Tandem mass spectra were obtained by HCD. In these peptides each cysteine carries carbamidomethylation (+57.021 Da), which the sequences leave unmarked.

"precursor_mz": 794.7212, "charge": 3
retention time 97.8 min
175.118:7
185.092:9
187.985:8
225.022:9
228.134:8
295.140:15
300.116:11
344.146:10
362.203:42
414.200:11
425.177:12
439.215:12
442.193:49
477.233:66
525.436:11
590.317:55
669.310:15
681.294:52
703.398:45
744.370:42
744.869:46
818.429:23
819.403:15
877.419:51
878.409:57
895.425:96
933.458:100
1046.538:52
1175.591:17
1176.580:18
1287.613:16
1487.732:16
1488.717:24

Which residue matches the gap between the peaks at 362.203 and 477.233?
Spacing 115.030 -> aspartate (D), residue mass 115.027.

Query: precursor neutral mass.
Using (m/z − 1.00728) × 3, the mass is 2381.142 Da.

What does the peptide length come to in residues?
The peptide has 21 residues.

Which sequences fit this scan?
DATHQQLTPSQELDDLIDSQK (confident, 99%)

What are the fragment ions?
933.46 = y8, 895.43 = b8, 477.23 = y4, 878.41 = b8-NH3, 590.32 = y5, 681.29 = b6, 1046.54 = y9, 877.42 = b8-H2O, 442.19 = internal-PSQE, 744.87 = y13++ 13C, 703.40 = y6, 744.37 = y13++, 362.20 = y3, 818.43 = y7, 1175.59 = y10, 1487.73 = y13, 425.18 = b4, 439.22 = b8-H2O++, 414.20 = internal-TPSQ, 344.15 = internal-LDD, 185.09 = internal-PS